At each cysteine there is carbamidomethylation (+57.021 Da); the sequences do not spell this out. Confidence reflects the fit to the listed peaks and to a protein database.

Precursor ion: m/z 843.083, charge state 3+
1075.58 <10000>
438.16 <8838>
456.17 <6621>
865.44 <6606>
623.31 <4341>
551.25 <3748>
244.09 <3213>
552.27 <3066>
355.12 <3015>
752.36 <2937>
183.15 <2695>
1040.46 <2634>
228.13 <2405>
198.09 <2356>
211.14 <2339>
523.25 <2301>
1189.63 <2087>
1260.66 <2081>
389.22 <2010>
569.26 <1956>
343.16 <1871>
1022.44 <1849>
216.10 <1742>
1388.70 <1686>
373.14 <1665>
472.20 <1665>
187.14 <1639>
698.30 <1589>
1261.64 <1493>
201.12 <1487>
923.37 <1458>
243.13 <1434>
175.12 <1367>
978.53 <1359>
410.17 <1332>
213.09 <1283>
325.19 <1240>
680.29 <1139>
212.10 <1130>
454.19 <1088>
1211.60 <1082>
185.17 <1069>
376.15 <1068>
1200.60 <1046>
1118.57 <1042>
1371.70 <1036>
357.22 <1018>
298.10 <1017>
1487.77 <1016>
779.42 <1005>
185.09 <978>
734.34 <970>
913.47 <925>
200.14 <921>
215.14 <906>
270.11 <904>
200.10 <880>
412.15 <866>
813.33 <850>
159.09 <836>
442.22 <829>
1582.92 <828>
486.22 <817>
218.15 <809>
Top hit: [-17.0265]-QEGGTLEDQVVQANPILEAYGNAK
Probability correct: 0.99
Modifications: cyclisation to pyroglutamate on the N-terminus
Monoisotopic mass: 2526.2238 Da
Bond coverage: 18 of 23
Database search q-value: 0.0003
Measured neutral mass: 2526.227 Da
Interpreted peaks:
- internal PI-CO, 183.15
- internal TL-CO, 187.14
- internal GGT-H2O, 198.09
- internal QA, 200.10
- y2-H2O, 200.14
- y2-NH3, 201.12
- internal PI, 211.14
- internal NP, 212.10
- a2, 213.09
- internal TL, 215.14
- internal GGT, 216.10
- y2, 218.15
- internal QV, 228.13
- internal LE, 243.13
- internal DQ, 244.09
- a3, 270.11
- b3, 298.10
- internal NPI, 325.19
- internal DQV, 343.16
- b4, 355.12
- internal EDQ, 373.14
- y4, 389.22
- b5-H2O, 438.16
- b5, 456.17
- internal EDQV, 472.20
- b6-H2O, 551.25
- y5, 552.27
- b6, 569.26
- y6, 623.31
- b7-H2O, 680.29
- b7, 698.30
- y7-H2O, 734.34
- y7, 752.36
- b8, 813.33
- y8, 865.44
- b9-H2O, 923.37
- y9, 978.53
- b10-H2O, 1022.44
- b10, 1040.46
- y10, 1075.58
- y11, 1189.63
- y12, 1260.66
- y13-NH3, 1371.70
- y13, 1388.70
- y14, 1487.77

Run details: Digestion enzyme: trypsin. Acquisition instrument: Orbitrap Fusion Lumos.